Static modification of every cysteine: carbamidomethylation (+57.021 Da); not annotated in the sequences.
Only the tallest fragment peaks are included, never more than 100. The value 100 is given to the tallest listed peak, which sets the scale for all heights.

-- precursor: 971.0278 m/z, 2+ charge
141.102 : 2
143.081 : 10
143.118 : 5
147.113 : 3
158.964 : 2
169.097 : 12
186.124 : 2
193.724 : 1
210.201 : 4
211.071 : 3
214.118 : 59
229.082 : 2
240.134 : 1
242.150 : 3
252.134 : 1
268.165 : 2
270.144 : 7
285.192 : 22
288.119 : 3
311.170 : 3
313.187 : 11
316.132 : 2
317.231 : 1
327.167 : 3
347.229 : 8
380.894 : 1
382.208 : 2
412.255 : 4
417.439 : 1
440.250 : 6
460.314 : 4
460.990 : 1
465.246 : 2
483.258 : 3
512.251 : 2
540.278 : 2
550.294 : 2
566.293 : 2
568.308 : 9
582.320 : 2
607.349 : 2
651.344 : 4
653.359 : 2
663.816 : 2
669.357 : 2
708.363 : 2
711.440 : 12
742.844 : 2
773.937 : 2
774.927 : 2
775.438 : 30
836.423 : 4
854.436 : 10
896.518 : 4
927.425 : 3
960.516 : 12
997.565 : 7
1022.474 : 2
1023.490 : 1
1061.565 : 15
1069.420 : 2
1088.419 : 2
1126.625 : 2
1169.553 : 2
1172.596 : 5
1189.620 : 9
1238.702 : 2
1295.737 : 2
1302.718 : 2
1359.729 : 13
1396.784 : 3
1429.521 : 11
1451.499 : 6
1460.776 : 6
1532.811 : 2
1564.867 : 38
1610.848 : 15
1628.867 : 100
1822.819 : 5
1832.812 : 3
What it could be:
1. AAAVPATGLQTGQPAM(+15.99)ITVK: 0.99
PTMs: oxidation on M16; Intensity explained: 78%; Source protein: Uncharacterized protein (NVIE_022160, A0A060HSP5); Organism: Nitrososphaera viennensis
Explained peaks: y1 147.113 | y3 347.229 | y4 460.314 | y5 607.349 | y7 775.438 | y9 960.516 | y10 1061.565 | y11 1189.620 | y12 1302.718 | y13 1359.729 | y14 1460.776 | y16 1628.867 | b2 143.081 | b3 214.118 | b4 313.187 | b7 582.320 | y7-64 711.440 | y9-64 896.518 | y10-64 997.565 | y11-17 1172.596 | y12-64 1238.702 | y13-64 1295.737 | y14-64 1396.784 | y16-64 1564.867 | y16-18 1610.848 | a3 186.124 | a4 285.192 | int(PA-28) 141.102 | int(PA) 169.097 | int(LQ) 242.150 | int(PAT-18) 252.134 | int(AVP) 268.165 | int(PAT) 270.144 | int(PAM(+15.99)) 316.132 | int(PATG) 327.167 | int(PATGL) 440.250 | int(PATGLQ) 568.308

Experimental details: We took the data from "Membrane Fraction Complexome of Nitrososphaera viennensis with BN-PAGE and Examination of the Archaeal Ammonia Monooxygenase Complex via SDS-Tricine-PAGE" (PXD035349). This sample is of Nitrososphaera viennensis EN76 origin. The peptides come from proteins digested with trypsin. The instrument in this experiment was Q Exactive HF. The software merged each recognised isotope cluster into one peak at charge 1.